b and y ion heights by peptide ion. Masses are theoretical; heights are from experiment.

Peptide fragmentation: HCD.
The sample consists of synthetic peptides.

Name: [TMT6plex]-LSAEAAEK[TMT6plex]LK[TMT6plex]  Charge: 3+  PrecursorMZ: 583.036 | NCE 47
```
(343.25,82) b1
(376.28,100) y1
(423.81,13) y3(2+)
(430.29,54) b2
(489.36,56) y2
(501.32,34) b3
(523.85,6) y5(2+)
(559.37,8) y6(2+)
(629.87,5) b8(2+)
(630.37,79) b4
(701.40,44) b5
(702.93,8) y9(2+)
(772.44,25) b6
(846.62,7) y3
(901.48,20) b7
(1046.70,6) y5
(1117.73,5) y6
```

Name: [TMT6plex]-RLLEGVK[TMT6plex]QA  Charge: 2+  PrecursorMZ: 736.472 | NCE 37
```
(386.27,79) b1
(499.36,12) b2
(575.37,42) y3
(612.44,11) b3
(627.92,86) b7(2+)
(674.44,10) y4
(691.95,75) b8(2+)
(731.46,100) y5
(741.48,92) b4
(798.50,8) b5
(860.50,27) y6
(897.57,17) b6
(973.59,27) y7
(1086.67,50) y8
```

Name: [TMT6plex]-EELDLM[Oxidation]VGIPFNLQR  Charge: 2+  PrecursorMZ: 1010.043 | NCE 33
```
(175.12,32) y1
(303.18,8) y2
(359.21,37) b1
(416.26,5) y3
(444.26,4) y7(2+)
(488.26,48) b2
(530.30,7) y4
(601.34,26) b3
(716.37,100) b4
(774.43,67) y6
(829.45,28) b5
(887.51,6) y7
(944.53,26) y8
(976.49,11) b6
(1043.60,14) y9
(1075.55,5) b7
(1132.58,6) b8
(1245.66,12) b9
(1303.72,7) y11
```

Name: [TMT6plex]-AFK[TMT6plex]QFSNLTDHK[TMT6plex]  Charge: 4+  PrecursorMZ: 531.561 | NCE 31
```
(257.17,60) y2(2+)
(301.21,2) b1
(314.68,20) y3(2+)
(365.21,18) y4(2+)
(376.28,44) y1
(403.27,9) b3(2+)
(421.75,7) y5(2+)
(467.30,24) b4(2+)
(478.77,2) y6(2+)
(513.33,42) y2
(540.83,20) b5(2+)
(583.32,11) b11(3+)
(584.35,20) b6(2+)
(608.35,2) y11(3+)
(628.36,38) y3
(641.37,100) b7(2+)
(697.91,36) b8(2+)
(729.41,22) y4
(748.44,16) b9(2+)
(805.95,60) b10(2+)
```

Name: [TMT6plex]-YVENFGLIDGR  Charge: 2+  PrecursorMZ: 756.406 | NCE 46
```
(175.12,20) y1
(232.14,100) y2
(347.17,5) y3
(393.23,42) b1
(460.25,2) y4
(492.30,19) b2
(573.34,1) y5
(621.34,20) b3
(630.36,3) y6
(735.39,23) b4
(777.43,2) y7
(882.46,5) b5
(891.47,2) y8
(939.48,8) b6
```

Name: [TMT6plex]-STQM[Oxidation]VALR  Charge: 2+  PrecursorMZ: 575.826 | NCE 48
```
(175.12,100) y1
(288.20,9) y2
(317.20,27) b1
(359.24,9) y3
(418.25,37) b2
(458.31,13) y4
(546.31,72) b3
(693.34,6) b4
```

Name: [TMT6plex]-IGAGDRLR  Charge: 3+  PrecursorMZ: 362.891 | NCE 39
```
(175.12,88) y1
(222.66,56) y3(2+)
(280.17,4) y4(2+)
(288.20,47) y2
(308.68,3) y5(2+)
(343.25,34) b1
(344.20,8) y6(2+)
(372.71,39) y7(2+)
(400.28,100) b2
(444.30,10) y3
(471.31,25) b3
(528.33,14) b4
(616.35,2) y5
(643.36,15) b5
(744.41,9) y7
```

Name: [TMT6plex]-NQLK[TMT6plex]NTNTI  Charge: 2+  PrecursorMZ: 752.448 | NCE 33
```
(233.15,5) y2
(344.21,24) b1
(471.81,25) b4(2+)
(472.27,20) b2
(528.83,28) b5(2+)
(579.36,35) b6(2+)
(585.36,16) b3
(636.38,100) b7(2+)
(686.90,86) b8(2+)
(919.54,17) y6
(942.61,8) b4
(1032.63,9) y7
(1056.66,4) b5
(1160.68,6) y8
```

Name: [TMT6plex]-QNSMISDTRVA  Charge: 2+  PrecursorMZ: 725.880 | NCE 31
```
(358.23,12) b1
(446.27,100) y4
(472.27,4) b2
(559.30,4) b3
(631.82,12) b9(2+)
(681.36,4) b10(2+)
(690.34,16) b4
(803.43,8) b5
(1005.49,44) b7
```